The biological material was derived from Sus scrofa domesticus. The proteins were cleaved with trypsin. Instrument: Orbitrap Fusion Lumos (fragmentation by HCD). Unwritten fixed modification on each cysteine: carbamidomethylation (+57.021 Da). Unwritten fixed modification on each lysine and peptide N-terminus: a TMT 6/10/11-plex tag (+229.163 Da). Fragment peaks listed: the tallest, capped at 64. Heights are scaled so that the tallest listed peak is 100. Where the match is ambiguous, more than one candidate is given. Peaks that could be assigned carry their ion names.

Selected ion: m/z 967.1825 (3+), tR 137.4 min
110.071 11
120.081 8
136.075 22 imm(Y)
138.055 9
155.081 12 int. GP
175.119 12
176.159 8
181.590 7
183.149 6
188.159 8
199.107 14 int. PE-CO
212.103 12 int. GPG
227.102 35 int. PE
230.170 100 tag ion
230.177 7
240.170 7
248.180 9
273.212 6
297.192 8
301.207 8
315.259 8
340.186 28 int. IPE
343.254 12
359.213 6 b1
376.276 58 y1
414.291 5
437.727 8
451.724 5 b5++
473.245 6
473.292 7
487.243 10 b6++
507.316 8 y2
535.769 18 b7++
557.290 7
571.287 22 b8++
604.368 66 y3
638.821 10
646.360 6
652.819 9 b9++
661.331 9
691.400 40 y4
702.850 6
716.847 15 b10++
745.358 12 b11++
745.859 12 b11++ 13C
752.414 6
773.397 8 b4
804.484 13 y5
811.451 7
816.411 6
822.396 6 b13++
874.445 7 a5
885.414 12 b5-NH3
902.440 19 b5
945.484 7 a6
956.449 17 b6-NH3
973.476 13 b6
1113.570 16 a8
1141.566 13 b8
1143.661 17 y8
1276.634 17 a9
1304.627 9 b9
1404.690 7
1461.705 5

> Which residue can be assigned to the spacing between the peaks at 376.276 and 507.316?
A difference of 131.040 is observed; it matches methionine (M), residue mass 131.040.

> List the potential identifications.
EREEEAPAYQGPGIPELLSPMK (99%)

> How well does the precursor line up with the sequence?
The m/z calculates to 967.1807, so the error is +1.9 ppm.

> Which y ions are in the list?
y1, y2, y3, y4, y5 and y8.